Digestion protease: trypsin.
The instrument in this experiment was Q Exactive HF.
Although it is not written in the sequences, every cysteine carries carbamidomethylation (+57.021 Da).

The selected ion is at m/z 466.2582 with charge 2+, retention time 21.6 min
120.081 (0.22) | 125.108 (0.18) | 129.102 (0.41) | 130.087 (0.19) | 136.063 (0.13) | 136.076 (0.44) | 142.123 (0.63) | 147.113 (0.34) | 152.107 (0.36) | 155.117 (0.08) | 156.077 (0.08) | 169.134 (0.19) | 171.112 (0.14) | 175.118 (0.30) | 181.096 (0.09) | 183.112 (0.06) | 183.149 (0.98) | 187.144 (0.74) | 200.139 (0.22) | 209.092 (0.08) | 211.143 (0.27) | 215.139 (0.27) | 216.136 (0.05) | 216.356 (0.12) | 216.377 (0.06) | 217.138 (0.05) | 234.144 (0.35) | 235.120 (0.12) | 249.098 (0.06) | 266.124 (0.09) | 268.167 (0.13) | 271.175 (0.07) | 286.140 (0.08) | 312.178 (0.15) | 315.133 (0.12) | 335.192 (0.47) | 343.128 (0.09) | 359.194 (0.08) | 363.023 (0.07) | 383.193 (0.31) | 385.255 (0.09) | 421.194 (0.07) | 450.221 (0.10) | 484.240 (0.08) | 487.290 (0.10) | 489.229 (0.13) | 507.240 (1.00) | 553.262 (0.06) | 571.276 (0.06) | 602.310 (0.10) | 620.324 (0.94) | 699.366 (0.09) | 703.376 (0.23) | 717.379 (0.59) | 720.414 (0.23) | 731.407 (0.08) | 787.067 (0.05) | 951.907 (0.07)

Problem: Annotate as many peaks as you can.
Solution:
147.113 y(1)
234.144 y(2)
335.192 y(3)
450.221 y(4)
507.240 y(5)
620.324 y(6)
717.379 y(7)
359.194 y(7)++
215.139 b(2)
129.102 y(1)-H2O
130.087 y(1)-NH3
216.136 y(2)-H2O
489.229 y(5)-H2O
602.310 y(6)-H2O
699.366 y(7)-H2O
187.144 a(2)
171.112 int LG
183.149 int PL-CO
211.143 int PL
268.167 int PLG
286.140 int LGD
383.193 int PLGD
484.240 int PLGDT

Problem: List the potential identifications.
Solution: LTPLGDTSK
P(correct): 0.99

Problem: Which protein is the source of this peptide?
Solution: Endo-1,3-beta-glucanase Eng1 (PROFUN_05384, A0A2P6NQK5, Planoprotostelium fungivorum), residues 443 to 451.

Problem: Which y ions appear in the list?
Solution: y1, y2, y3, y4, y5, y6 and y7.